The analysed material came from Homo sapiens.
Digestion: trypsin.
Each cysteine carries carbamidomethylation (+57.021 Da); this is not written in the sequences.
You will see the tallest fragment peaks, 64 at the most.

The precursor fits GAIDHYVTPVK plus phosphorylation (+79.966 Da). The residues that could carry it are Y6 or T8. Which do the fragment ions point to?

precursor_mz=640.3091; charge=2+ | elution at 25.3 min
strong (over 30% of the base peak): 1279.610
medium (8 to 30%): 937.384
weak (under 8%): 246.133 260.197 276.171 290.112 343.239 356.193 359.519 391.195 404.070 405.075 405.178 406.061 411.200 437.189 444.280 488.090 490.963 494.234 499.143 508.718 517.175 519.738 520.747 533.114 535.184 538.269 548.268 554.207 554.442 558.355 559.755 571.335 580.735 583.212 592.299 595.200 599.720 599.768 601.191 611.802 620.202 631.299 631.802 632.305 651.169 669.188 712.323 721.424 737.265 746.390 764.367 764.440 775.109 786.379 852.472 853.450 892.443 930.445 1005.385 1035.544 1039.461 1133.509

It sits on Y6: GAIDHY(+79.97)VTPVK. The ion evidence from y4 at 444.280 and b6 at 737.265 matches a modified Y6 and not a modification on T8.

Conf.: 99%
Labelled peaks: 343.239 -> y3, 444.280 -> y4, 494.234 -> b5, 508.718 -> b9-H2O 2+, 519.738 -> y8 2+, 611.802 -> y10 2+, 631.299 -> prec-H2O 2+, 631.802 -> prec-NH3 2+, 632.305 -> prec-NH3 2+ 13C, 737.265 -> b6, 786.379 -> y6, 937.384 -> b8, 1133.509 -> b10, 1279.610 -> prec